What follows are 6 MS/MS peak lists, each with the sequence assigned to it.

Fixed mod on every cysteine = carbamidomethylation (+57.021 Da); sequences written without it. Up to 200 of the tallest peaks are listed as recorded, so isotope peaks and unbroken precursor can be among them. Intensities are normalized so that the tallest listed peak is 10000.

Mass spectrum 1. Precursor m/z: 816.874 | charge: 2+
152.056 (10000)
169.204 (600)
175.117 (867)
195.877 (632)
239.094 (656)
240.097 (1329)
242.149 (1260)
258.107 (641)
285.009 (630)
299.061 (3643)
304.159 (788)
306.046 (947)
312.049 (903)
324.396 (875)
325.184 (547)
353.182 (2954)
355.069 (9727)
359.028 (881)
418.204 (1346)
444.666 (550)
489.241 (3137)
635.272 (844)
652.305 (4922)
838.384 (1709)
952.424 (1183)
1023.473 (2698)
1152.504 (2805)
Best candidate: [-17.0265]-QQLQEANWYANER
ID confidence: very strong, 99%
Elemental formula: C71H101N21O24
Protein's organism: Caenorhabditis elegans
Measured neutral mass: 1631.733 Da
Fragment matches: 175.117 -> y1, 240.097 -> b2, 242.149 -> int QL, 258.107 -> int QE, 304.159 -> y2, 325.184 -> a3, 353.182 -> b3, 418.204 -> y3, 489.241 -> y4, 635.272 -> y5-NH3, 652.305 -> y5, 838.384 -> y6, 952.424 -> y7, 1152.504 -> y9

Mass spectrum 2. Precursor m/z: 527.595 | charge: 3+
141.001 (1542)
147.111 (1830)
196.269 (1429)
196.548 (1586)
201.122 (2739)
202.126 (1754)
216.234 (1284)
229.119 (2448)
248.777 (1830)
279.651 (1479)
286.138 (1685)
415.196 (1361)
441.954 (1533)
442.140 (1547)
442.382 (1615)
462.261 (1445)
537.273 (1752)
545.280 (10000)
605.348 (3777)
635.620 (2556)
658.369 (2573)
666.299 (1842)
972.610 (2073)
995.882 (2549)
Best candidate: RTTWLADAENFEK
ID confidence: strong, 90%
Elemental formula: C70H105N19O23
Protein's organism: Caenorhabditis elegans
Measured neutral mass: 1579.763 Da
Fragment matches: 147.111 -> y1, 537.273 -> y4, 545.280 -> b4, 658.369 -> b5, 666.299 -> y5

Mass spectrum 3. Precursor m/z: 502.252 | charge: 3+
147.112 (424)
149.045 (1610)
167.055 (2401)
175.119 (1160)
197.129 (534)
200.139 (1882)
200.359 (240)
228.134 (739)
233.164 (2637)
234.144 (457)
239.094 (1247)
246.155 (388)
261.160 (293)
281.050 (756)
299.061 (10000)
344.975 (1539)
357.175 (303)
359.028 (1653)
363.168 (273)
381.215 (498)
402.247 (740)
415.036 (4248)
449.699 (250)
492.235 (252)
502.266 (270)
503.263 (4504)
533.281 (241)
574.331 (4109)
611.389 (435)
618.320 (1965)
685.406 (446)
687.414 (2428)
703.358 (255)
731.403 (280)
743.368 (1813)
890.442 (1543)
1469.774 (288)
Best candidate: NIEACTELASQIR
ID confidence: strong, 90%
Elemental formula: C61H105N19O23S
Protein's organism: Caenorhabditis elegans
Measured neutral mass: 1503.734 Da
Fragment matches: 175.119 -> y1, 200.139 -> a2, 228.134 -> b2, 357.175 -> b3, 574.331 -> y5, 687.414 -> y6

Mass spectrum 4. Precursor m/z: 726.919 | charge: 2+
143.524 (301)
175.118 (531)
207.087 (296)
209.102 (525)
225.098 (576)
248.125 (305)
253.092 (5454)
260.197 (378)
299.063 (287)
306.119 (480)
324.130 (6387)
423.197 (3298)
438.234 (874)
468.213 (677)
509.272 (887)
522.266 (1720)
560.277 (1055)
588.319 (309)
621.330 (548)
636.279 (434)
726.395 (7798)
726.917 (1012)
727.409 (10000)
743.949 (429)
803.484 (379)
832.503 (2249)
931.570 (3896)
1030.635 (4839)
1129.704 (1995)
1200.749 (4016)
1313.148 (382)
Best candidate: DHAVVVAVYRPVK
ID confidence: strong, 90%
Elemental formula: C67H109N19O17
Protein's organism: Caenorhabditis elegans
Measured neutral mass: 1451.823 Da
Fragment matches: 209.102 -> int HA, 225.098 -> a2, 253.092 -> b2, 306.119 -> b3-H2O, 324.130 -> b3, 423.197 -> b4, 522.266 -> b5, 621.330 -> b6, 726.917 -> precursor^2+, 832.503 -> y7, 931.570 -> y8, 1030.635 -> y9, 1129.704 -> y10, 1200.749 -> y11

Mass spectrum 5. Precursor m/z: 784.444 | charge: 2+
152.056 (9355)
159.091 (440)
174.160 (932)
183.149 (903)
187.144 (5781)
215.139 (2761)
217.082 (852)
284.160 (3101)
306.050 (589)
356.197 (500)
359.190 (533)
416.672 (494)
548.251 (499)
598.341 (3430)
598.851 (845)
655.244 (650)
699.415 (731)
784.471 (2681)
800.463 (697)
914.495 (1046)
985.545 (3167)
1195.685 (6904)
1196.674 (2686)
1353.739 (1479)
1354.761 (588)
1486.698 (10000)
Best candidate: TISAPIANTGPGVITR
ID confidence: strong, 90%
Elemental formula: C68H118N20O22
Protein's organism: Caenorhabditis elegans
Measured neutral mass: 1566.873 Da
Fragment matches: 187.144 -> a2, 215.139 -> b2, 284.160 -> b3-H2O, 598.341 -> y12^2+, 699.415 -> y7, 800.463 -> y8, 914.495 -> y9, 985.545 -> y10, 1195.685 -> y12, 1353.739 -> y14

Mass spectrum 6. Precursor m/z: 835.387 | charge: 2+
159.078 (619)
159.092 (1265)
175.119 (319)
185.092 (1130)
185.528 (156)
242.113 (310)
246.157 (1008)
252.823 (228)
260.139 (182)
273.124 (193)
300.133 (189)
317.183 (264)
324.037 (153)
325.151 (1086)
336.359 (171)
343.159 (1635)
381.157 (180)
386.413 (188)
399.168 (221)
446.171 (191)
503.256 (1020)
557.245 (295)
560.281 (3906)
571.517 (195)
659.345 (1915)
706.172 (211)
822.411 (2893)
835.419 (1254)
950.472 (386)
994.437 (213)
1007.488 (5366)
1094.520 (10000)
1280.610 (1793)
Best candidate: EM[+15.9949]LCIGQNGEYIAR
ID confidence: strong, 90%
Elemental formula: C69H112N20O24S2
Protein's organism: Caenorhabditis elegans
Measured neutral mass: 1668.759 Da
Fragment matches: 175.119 -> y1, 246.157 -> y2, 300.133 -> int GQN, 822.411 -> y7, 950.472 -> y8, 1007.488 -> y9, 1280.610 -> y11

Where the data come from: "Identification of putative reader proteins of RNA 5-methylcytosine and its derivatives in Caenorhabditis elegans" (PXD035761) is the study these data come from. The sample analysed here came from Caenorhabditis elegans. Enzyme: trypsin. The measurements were made on Q Exactive. Multiply charged fragments may be listed at their singly charged m/z, since the data were charge-deconvoluted.